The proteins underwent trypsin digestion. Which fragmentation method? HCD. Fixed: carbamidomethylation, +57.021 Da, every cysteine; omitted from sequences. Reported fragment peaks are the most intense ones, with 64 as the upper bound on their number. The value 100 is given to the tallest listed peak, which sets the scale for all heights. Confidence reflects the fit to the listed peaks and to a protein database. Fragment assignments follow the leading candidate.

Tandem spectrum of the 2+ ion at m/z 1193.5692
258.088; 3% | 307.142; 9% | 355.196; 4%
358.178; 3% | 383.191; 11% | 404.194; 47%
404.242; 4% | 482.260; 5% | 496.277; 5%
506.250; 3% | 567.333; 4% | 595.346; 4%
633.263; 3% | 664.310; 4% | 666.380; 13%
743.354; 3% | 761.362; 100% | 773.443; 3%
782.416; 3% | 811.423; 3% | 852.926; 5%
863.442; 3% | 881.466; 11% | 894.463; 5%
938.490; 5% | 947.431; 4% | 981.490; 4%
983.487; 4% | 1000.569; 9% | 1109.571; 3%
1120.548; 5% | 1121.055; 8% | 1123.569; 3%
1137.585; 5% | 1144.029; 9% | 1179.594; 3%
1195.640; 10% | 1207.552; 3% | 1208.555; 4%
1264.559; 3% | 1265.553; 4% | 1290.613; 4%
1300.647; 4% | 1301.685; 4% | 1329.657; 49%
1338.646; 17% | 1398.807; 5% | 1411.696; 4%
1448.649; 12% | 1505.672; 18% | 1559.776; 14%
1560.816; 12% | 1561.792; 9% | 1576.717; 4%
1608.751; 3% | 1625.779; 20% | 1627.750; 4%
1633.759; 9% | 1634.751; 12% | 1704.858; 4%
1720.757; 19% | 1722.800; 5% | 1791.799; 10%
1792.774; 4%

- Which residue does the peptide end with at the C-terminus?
  That is lysine (K).

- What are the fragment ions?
  307.142 = y2, 404.194 = y3, 664.310 = y5, 761.362 = y6, 947.431 = y8, 1207.552 = y10, 1264.559 = y11, 1448.649 = y13, 1505.672 = y14, 1576.717 = y15, 1720.757 = y17, 1791.799 = y18, 1144.029 = y23++, 482.260 = b5, 595.346 = b6, 666.380 = b7, 881.466 = b10, 938.490 = b11, 1179.594 = b14, 1625.779 = b18, 1722.800 = b19, 1608.751 = b18-NH3, 258.088 = PC internal, 358.178 = PPY internal, 383.191 = PN[Deamidated]GI internal, 496.277 = PN[Deamidated]GIL internal, 1208.555 = y10 iso1, 1265.553 = y11 iso1

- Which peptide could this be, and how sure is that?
  VPN[Deamidated]GILASGAGPSGPYGEPPYPCK
How sure: confident
Competing matches: n/a

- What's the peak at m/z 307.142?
  Peak at m/z 307.142, assigned y2: the last 2 residues (CK), charge 1+.

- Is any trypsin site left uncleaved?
  No missed cleavages.